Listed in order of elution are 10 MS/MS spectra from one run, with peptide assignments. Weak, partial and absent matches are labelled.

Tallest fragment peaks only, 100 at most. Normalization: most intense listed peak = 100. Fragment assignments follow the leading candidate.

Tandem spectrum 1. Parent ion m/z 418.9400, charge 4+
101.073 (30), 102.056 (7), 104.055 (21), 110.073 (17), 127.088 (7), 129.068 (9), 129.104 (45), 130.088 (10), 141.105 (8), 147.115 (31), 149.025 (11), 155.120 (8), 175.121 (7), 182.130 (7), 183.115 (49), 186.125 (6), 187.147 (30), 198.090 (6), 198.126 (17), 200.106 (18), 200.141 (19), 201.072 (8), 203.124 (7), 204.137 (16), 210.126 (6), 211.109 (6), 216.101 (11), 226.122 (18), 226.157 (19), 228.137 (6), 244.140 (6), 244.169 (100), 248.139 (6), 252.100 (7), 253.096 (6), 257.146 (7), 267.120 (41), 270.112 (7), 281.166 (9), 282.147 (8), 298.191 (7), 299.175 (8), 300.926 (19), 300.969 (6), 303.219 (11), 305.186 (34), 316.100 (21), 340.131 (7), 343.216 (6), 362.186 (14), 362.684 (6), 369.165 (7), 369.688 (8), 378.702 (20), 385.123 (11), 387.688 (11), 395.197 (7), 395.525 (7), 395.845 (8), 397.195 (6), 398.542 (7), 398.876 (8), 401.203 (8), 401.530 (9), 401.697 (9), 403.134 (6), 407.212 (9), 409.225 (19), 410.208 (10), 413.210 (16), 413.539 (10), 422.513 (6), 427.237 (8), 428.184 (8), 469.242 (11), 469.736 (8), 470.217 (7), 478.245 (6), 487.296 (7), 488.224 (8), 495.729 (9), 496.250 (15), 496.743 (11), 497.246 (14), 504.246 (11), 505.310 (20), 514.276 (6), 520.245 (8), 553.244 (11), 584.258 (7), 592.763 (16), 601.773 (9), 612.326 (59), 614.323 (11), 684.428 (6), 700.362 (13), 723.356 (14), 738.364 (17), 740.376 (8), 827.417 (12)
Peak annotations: nothing assigned
Sequence: no confident match

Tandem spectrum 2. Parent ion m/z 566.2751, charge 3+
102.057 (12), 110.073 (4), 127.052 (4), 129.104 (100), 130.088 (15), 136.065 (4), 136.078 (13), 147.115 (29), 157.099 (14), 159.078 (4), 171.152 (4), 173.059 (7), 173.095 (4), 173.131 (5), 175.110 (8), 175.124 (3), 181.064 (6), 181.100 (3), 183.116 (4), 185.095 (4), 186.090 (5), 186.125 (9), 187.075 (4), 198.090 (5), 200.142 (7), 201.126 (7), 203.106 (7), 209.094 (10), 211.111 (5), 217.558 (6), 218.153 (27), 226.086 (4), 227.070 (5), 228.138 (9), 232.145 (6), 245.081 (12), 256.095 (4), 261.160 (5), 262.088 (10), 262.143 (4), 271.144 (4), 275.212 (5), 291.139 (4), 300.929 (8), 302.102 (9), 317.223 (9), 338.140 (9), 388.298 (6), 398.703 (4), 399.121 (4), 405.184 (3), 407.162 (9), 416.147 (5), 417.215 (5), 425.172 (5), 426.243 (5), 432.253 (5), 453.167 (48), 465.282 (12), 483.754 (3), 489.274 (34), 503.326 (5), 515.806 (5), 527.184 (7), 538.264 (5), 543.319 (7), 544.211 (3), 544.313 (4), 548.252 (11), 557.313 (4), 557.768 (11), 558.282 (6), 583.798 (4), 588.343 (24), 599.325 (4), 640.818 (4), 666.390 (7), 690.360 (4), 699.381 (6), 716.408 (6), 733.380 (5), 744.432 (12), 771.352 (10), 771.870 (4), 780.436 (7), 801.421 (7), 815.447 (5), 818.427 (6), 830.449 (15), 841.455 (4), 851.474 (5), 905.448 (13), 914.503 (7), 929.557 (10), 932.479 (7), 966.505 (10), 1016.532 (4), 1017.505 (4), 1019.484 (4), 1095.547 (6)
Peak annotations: nothing assigned
Sequence: none found

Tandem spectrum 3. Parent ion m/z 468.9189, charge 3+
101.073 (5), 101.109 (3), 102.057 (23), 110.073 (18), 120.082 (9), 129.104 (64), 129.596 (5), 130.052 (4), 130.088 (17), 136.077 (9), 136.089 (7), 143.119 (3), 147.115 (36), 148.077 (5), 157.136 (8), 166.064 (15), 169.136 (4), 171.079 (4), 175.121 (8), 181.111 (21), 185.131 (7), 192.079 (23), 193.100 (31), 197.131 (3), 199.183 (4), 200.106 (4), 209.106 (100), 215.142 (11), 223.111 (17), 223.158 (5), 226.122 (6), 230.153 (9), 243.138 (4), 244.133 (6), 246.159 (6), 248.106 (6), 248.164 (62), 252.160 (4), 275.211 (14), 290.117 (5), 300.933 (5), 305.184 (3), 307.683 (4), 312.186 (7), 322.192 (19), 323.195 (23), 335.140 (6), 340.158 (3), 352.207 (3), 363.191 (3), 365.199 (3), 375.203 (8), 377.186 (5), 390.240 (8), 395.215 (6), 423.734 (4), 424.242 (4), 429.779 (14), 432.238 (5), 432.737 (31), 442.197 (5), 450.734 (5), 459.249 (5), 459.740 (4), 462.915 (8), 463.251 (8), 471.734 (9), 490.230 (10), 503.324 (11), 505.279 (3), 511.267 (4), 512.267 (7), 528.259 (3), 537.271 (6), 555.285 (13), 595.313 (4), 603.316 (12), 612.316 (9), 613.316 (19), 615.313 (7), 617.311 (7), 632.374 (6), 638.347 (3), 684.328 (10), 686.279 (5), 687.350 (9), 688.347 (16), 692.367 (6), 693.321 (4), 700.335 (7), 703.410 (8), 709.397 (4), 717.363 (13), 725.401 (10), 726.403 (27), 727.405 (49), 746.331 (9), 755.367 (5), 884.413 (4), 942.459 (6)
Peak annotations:
147.115 y1
275.211 y2
390.240 y3
503.324 y4
632.374 y5
703.410 y6
352.207 y6²⁺
638.347 y11²⁺
129.104 y1-H2O
130.088 y1-NH3
129.596 y2-NH3²⁺
307.683 y5-H2O²⁺
442.197 b4-H2O
555.285 b5-H2O
684.328 b6-H2O
755.367 b7-H2O
884.413 b8-H2O
102.057 a1
462.915 precursor-H2O³⁺
101.109 K immonium
463.251 precursor-H2O³⁺ iso1
Sequence: ESDKLEAELDKK
Estimated confidence: 0.98

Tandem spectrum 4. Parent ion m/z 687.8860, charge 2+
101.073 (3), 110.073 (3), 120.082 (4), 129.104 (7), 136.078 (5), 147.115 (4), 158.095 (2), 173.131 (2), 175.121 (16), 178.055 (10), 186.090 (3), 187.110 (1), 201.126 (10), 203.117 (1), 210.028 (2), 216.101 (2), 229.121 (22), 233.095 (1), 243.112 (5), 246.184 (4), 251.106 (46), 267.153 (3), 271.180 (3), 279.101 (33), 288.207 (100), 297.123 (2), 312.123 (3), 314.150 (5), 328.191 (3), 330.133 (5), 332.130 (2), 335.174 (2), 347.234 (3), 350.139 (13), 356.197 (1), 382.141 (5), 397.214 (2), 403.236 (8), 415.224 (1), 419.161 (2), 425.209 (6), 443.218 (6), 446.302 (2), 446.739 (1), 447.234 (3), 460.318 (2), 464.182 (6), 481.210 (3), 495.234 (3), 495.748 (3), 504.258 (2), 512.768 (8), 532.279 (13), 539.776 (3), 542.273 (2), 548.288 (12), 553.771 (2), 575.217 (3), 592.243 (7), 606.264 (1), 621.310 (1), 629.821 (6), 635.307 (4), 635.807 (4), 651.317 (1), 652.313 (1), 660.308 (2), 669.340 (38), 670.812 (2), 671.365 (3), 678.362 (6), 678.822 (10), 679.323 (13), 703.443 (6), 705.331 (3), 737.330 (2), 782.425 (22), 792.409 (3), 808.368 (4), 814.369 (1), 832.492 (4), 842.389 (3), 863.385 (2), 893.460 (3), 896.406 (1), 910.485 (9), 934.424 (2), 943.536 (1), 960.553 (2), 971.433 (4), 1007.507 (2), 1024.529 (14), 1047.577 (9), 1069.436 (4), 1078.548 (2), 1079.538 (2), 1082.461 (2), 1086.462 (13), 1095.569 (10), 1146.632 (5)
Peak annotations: nothing assigned
Sequence: no peptide assigned

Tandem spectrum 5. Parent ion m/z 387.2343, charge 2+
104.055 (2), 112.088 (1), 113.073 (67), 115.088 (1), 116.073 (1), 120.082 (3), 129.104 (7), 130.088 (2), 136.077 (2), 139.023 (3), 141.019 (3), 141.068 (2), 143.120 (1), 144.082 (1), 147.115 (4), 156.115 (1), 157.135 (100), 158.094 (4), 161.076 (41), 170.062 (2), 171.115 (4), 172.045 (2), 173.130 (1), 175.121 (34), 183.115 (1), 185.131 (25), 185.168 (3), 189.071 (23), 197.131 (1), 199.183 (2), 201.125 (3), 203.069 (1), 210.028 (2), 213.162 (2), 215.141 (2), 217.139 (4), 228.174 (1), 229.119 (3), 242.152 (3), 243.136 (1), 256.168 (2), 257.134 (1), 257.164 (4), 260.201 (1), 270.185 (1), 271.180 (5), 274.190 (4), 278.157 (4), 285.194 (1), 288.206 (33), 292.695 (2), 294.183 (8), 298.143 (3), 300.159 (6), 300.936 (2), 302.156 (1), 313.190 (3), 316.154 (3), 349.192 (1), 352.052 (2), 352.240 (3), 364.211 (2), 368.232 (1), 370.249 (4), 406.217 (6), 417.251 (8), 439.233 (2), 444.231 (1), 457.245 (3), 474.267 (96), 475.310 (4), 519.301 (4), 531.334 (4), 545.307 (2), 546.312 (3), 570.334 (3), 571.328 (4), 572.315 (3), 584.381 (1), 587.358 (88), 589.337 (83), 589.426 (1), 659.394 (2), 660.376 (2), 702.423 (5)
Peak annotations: nothing assigned
Sequence: unidentified

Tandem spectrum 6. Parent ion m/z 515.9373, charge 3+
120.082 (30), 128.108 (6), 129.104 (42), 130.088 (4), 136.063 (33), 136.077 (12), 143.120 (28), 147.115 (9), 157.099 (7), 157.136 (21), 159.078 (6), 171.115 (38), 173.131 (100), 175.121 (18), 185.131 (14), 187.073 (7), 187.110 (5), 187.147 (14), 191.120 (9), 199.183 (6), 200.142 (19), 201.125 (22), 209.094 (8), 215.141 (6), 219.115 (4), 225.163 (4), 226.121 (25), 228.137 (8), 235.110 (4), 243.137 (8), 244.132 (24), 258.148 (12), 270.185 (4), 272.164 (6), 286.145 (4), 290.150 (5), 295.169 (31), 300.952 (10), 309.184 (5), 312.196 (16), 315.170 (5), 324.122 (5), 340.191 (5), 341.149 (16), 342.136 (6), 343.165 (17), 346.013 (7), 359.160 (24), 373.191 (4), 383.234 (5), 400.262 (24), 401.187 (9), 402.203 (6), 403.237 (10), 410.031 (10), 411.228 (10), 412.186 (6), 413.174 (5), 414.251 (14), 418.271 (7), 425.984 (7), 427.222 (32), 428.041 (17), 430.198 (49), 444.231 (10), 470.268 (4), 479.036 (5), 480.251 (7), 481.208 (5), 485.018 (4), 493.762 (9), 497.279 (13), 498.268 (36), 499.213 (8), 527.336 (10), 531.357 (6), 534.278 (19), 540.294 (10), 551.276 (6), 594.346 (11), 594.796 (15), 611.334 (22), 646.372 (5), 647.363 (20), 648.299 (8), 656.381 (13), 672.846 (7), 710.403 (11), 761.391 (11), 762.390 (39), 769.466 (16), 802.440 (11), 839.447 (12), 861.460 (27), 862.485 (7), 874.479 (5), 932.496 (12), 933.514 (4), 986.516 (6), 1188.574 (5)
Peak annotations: nothing assigned
Sequence: no peptide assigned

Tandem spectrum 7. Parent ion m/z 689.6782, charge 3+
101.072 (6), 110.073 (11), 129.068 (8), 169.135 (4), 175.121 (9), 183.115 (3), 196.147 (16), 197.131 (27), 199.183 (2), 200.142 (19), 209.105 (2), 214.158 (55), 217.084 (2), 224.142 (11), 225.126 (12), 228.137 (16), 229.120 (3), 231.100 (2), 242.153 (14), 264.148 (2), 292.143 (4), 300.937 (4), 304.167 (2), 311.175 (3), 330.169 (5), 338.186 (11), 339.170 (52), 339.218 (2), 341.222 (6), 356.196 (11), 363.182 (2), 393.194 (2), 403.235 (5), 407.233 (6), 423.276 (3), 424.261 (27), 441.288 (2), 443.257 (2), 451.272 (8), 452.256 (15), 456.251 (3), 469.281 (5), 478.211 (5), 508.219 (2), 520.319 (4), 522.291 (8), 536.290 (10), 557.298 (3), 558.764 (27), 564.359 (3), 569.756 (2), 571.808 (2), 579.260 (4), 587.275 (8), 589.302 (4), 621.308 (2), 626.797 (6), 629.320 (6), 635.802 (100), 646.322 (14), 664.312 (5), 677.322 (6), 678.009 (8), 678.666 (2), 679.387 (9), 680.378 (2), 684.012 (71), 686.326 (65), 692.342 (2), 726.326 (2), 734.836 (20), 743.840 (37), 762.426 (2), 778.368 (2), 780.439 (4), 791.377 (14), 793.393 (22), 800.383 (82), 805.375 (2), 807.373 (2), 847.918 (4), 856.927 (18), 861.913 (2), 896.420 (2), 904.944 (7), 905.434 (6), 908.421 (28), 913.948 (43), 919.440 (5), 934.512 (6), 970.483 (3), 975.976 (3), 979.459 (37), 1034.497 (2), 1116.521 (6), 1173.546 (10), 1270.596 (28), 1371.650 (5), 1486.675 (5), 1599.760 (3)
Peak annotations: nothing assigned
Sequence: no confident match

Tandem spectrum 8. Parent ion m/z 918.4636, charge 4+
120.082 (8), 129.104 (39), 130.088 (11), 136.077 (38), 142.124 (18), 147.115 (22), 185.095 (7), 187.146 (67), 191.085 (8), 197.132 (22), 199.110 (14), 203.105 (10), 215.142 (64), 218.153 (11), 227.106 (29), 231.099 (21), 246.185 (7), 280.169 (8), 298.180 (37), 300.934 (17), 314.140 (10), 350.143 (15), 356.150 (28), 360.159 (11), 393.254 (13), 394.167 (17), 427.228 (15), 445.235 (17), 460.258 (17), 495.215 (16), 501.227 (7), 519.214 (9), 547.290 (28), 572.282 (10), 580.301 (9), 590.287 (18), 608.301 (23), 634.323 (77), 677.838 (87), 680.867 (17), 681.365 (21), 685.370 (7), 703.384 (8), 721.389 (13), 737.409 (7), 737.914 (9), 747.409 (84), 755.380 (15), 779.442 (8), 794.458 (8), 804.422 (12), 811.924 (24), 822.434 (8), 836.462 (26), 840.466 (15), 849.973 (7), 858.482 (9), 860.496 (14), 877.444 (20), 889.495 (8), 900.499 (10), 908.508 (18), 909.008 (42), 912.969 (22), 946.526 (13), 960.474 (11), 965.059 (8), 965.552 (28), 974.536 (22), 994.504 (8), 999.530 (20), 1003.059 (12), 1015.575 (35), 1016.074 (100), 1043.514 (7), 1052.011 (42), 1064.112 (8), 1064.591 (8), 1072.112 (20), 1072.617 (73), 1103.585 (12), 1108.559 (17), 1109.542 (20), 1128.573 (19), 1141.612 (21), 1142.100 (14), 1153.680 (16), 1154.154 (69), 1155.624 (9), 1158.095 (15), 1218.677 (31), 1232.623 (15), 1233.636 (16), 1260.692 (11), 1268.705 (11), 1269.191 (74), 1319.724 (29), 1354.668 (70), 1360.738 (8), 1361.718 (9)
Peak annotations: nothing assigned
Sequence: unassigned

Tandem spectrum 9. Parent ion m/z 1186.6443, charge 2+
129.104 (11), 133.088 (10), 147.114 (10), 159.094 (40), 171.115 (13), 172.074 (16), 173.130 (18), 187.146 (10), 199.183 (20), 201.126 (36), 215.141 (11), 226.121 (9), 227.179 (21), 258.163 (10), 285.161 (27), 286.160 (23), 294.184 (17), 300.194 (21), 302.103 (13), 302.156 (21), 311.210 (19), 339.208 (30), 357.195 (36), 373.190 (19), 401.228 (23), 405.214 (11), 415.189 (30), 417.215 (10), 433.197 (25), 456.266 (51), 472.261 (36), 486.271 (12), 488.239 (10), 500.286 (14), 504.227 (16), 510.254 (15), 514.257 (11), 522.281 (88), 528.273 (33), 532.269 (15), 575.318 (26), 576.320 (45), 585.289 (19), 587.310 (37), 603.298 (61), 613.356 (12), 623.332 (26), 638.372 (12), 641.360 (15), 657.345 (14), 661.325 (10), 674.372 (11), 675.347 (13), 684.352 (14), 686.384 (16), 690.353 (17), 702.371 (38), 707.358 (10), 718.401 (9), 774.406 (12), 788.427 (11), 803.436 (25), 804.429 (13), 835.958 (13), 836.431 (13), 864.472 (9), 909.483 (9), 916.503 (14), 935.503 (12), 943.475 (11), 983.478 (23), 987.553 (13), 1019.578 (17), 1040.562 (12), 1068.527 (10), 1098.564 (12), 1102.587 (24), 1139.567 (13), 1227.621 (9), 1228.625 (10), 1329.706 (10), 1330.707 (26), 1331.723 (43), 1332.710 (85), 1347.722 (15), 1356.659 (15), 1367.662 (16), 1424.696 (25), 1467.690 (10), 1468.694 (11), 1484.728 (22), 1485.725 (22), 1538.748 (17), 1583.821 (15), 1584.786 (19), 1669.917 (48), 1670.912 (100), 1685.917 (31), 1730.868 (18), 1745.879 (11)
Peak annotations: nothing assigned
Sequence: no reliable match

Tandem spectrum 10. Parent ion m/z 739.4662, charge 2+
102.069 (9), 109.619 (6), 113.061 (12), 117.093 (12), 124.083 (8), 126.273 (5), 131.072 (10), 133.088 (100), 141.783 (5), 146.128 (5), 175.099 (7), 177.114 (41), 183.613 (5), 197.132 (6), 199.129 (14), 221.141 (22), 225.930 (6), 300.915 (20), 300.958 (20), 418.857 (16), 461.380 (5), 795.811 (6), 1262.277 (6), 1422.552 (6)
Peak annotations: nothing assigned
Sequence: no reliable match

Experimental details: Five meat-spoiling bacteria (Brochothrix thermosphacta and four lactic acid bacteria of the genera Carnobacterium and Leuconostoc) were grown in a meat simulation medium under constant aeration with air, 100% N2, 30% CO2/70% O2 or 30% CO2/70% N2. The study asks how oxygen and carbon dioxide reshape each species' proteome, using label-free quantitative proteomics of exponential-phase cells from triplicate cultures. Conditions of this sample: material: bacterial cells; medium: meat simulation medium; time: exponential growth phase. The protein sample was treated with trypsin for digestion. Note that the data were acquired on Q Exactive HF-X with HCD fragmentation.